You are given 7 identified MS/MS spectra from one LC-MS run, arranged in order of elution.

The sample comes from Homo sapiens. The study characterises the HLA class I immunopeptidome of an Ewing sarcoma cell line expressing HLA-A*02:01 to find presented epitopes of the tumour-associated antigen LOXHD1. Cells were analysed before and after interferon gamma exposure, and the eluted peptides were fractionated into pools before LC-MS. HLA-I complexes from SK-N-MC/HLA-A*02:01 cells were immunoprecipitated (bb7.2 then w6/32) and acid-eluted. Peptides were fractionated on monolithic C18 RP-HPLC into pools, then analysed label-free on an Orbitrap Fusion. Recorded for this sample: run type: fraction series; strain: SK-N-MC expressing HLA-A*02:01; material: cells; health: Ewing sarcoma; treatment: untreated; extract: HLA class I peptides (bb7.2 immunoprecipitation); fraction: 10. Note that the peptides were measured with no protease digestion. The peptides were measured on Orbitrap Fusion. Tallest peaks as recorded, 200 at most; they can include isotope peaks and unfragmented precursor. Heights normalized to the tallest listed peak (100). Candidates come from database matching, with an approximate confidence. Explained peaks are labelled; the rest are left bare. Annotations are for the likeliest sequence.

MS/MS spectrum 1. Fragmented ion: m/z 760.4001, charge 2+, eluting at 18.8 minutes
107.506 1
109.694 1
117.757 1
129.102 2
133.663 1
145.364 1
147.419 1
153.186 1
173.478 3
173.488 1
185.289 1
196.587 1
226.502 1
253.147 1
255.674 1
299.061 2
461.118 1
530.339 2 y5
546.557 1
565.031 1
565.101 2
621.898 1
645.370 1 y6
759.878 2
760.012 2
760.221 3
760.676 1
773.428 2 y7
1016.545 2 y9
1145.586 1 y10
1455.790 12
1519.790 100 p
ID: KM(ox)VEKDQDGGRKL
ID confidence: 90%
Other contenders: none in contention
Backbone bonds with an ion: 5 of 12
Taxon: Homo sapiens

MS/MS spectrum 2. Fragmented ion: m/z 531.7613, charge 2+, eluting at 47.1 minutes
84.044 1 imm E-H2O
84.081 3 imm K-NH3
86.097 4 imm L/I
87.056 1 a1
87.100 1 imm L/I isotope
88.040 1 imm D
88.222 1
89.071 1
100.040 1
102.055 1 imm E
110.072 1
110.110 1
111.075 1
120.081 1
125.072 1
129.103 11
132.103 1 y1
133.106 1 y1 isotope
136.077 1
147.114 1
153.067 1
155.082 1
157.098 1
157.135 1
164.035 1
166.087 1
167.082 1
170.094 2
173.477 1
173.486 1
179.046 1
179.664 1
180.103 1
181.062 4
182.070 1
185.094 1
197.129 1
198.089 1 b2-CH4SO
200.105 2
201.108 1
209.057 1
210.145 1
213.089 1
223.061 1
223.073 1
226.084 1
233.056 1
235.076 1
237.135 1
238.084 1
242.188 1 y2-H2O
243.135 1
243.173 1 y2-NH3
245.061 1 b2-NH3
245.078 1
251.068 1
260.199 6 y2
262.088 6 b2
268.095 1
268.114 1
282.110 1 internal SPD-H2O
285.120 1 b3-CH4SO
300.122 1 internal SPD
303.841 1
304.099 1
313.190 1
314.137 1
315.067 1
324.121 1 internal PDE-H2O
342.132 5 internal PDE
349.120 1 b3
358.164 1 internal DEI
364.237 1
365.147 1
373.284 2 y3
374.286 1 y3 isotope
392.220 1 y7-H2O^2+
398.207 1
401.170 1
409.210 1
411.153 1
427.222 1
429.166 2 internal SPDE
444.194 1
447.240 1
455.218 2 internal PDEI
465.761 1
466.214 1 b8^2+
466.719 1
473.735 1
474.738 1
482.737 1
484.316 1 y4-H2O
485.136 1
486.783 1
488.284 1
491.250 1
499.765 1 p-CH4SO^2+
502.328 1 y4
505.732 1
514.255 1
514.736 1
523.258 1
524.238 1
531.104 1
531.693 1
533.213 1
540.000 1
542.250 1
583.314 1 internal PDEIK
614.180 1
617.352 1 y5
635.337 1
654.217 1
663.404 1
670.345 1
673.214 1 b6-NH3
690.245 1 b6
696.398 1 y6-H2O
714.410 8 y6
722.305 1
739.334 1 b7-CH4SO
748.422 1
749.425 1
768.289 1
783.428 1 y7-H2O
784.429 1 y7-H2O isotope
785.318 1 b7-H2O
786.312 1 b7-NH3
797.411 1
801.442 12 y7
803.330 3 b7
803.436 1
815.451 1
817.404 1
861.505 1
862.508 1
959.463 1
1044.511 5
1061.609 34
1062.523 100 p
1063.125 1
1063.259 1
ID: NM(ox)SPDEIKI
ID confidence: 99%
Other contenders: none in contention
Backbone bonds with an ion: 7 of 8
Taxon: Homo sapiens

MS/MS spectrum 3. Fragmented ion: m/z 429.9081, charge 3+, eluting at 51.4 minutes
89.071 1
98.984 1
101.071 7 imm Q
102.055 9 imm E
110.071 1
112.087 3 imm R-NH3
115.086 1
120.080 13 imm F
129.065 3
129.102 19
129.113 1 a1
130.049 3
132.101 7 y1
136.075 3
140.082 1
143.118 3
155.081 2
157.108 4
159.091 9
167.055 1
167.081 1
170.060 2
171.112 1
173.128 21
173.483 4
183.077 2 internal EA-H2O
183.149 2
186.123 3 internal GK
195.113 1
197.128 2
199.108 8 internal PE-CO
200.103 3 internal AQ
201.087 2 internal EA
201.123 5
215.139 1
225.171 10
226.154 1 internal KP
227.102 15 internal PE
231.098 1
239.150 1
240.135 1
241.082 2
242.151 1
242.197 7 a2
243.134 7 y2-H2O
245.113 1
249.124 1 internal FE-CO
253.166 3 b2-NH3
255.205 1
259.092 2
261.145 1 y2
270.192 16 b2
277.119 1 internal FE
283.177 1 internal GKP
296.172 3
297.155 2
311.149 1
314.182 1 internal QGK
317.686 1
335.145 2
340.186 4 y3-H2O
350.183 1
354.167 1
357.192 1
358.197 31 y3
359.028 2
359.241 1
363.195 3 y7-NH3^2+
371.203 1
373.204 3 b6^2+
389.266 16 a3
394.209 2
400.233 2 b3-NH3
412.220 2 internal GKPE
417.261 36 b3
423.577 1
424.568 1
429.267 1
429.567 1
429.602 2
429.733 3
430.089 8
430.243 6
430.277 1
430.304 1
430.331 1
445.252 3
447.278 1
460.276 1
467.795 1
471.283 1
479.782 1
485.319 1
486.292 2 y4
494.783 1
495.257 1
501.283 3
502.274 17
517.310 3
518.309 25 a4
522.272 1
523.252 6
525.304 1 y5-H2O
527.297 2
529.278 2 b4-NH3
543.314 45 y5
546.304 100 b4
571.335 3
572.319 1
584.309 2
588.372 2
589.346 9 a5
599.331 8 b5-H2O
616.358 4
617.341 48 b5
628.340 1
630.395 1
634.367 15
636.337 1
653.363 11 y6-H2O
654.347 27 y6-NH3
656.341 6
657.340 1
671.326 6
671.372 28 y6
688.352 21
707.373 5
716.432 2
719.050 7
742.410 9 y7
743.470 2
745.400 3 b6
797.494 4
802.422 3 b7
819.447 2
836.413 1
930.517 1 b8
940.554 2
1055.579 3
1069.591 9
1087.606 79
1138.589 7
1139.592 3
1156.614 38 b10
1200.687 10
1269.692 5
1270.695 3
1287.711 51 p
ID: RLFEAQGKPEL
ID confidence: 99%
Other contenders: none in contention
Backbone bonds with an ion: 9 of 10
Taxon: Homo sapiens

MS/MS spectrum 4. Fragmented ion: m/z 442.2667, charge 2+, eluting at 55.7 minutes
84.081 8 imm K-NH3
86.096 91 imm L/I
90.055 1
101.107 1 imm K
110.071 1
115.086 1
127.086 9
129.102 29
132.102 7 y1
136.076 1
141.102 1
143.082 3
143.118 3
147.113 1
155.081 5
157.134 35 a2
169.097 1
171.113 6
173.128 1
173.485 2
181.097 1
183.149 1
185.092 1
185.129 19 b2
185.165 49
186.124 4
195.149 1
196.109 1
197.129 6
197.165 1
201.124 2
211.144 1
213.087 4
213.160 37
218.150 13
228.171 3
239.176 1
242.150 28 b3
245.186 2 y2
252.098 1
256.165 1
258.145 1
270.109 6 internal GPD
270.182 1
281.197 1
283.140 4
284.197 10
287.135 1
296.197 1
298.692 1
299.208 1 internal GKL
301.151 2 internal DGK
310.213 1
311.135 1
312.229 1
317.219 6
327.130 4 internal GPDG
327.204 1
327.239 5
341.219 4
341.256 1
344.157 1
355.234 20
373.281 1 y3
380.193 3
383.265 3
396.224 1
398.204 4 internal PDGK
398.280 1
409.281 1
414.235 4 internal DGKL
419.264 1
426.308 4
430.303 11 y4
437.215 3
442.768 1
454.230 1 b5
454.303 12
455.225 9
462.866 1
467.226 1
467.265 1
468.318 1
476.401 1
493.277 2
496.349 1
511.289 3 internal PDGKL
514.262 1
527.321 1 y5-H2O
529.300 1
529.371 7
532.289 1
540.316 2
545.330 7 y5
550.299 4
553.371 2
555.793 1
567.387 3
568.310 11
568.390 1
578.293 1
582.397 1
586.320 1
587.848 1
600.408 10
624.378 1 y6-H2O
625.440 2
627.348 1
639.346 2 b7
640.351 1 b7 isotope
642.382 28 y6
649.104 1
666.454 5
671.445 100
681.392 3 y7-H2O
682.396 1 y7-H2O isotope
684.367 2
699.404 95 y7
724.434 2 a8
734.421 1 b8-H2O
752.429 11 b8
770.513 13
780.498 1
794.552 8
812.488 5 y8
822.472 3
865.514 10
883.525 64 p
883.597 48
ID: ALGPDGKLL
ID confidence: 99%
Other contenders: none in contention
Backbone bonds with an ion: 8 of 8
Taxon: Homo sapiens
Probable co-eluting peptide: IVAAVLVKA, charge 2, m/z 442.30; its peaks: y1 90.055, b2 213.160, y2 218.150, b3 284.197, y3 317.219, b4 355.234, b5 454.303, y5 529.371, b6 567.387, y6 600.408, b7 666.454, y7 671.445, y8 770.513, b8 794.552

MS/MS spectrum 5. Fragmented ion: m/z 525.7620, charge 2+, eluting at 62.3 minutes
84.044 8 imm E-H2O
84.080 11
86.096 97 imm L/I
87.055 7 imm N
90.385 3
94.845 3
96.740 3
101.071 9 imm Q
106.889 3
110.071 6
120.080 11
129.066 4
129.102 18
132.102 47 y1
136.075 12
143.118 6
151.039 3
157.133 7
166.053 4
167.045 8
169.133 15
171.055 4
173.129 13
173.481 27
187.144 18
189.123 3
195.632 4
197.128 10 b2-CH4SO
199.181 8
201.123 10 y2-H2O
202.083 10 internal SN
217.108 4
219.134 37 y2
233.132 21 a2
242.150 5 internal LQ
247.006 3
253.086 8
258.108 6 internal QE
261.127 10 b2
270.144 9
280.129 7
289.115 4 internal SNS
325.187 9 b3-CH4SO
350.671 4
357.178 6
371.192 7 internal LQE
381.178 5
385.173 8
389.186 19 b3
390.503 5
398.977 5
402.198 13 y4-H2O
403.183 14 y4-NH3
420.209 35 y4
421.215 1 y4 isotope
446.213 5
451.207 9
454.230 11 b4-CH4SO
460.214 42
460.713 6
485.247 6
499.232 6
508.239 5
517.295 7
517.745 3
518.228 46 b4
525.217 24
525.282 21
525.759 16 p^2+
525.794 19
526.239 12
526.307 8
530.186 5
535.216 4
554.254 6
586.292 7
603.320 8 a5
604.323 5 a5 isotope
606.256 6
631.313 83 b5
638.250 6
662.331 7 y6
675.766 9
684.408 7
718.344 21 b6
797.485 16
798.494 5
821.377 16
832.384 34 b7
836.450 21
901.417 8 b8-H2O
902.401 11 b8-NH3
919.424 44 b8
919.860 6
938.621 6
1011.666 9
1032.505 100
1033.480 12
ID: M(ox)LQEISNSL
ID confidence: 99%
Other contenders: none in contention
Backbone bonds with an ion: 7 of 8
Taxon: Homo sapiens

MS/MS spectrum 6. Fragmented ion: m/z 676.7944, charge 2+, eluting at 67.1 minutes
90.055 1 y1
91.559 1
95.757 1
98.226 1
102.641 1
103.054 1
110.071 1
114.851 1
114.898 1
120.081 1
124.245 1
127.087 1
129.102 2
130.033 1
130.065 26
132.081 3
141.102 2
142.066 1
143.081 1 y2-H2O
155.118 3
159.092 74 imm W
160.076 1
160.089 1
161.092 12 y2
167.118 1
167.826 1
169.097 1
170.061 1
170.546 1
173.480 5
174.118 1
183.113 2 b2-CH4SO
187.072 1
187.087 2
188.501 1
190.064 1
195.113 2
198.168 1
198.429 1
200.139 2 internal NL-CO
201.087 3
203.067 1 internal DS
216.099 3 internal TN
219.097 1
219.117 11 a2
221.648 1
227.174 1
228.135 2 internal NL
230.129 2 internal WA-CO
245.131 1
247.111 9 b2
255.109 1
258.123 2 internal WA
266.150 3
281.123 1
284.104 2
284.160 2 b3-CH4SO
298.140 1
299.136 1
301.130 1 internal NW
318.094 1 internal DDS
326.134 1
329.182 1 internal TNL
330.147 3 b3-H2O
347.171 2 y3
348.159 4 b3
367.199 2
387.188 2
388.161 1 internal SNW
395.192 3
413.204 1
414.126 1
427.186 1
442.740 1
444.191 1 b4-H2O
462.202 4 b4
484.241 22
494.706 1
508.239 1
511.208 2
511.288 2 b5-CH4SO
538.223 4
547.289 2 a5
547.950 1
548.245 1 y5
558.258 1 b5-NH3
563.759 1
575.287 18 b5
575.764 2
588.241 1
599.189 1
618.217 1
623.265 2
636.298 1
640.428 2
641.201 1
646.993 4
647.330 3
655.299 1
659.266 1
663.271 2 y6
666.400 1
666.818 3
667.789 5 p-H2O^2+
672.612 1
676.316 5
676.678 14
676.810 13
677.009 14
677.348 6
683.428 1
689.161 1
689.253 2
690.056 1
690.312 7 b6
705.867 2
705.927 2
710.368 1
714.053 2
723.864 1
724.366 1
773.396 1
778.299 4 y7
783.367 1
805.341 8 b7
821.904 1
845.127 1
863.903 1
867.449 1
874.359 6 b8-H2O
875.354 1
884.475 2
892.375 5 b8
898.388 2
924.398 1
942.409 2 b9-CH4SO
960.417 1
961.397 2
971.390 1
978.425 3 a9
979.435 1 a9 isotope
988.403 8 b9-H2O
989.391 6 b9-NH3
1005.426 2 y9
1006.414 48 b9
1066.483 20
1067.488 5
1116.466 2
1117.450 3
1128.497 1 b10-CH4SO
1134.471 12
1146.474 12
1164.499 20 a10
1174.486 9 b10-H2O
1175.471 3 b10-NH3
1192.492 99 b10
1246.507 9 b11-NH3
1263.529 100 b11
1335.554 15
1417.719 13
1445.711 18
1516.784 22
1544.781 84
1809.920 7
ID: M(ox)VTNLDDSNWAA
ID confidence: 99%
Other contenders: none in contention
Backbone bonds with an ion: 10 of 11
Taxon: Homo sapiens

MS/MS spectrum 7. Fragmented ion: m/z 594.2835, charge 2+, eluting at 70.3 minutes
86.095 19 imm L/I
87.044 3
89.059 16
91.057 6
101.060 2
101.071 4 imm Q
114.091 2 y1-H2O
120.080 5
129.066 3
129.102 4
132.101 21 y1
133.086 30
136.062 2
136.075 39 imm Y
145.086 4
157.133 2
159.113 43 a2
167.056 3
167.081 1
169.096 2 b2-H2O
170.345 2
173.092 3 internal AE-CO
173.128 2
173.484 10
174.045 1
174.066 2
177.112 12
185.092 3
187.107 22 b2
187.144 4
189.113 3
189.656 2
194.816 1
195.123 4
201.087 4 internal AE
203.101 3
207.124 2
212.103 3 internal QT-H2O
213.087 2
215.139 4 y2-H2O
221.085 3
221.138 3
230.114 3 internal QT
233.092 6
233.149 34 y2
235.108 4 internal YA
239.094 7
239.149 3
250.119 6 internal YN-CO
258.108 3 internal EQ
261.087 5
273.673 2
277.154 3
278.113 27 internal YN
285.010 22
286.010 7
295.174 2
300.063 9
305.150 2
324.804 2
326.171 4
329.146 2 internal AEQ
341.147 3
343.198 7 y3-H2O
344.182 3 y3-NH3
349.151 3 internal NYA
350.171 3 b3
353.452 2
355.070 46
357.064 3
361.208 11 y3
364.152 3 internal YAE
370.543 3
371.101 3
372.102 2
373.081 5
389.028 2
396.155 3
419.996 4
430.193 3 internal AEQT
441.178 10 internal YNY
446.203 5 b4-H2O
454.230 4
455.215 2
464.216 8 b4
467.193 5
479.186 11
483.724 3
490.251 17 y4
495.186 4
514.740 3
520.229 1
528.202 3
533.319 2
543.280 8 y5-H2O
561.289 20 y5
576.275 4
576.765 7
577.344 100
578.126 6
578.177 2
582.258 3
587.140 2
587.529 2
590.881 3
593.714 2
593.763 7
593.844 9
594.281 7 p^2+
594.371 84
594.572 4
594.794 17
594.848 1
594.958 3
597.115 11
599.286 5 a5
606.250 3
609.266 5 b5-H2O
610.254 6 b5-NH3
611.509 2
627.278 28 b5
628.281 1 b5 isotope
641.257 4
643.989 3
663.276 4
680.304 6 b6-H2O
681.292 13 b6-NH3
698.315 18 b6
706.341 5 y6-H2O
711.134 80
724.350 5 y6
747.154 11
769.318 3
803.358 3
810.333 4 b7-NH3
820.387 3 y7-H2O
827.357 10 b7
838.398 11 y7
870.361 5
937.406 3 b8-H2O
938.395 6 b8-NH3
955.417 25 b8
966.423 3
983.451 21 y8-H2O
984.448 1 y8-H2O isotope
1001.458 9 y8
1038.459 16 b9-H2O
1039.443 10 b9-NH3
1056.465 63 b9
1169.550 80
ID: SVYNYAEQTL
ID confidence: 99%
Other contenders: none in contention
Backbone bonds with an ion: 8 of 9
Taxon: Homo sapiens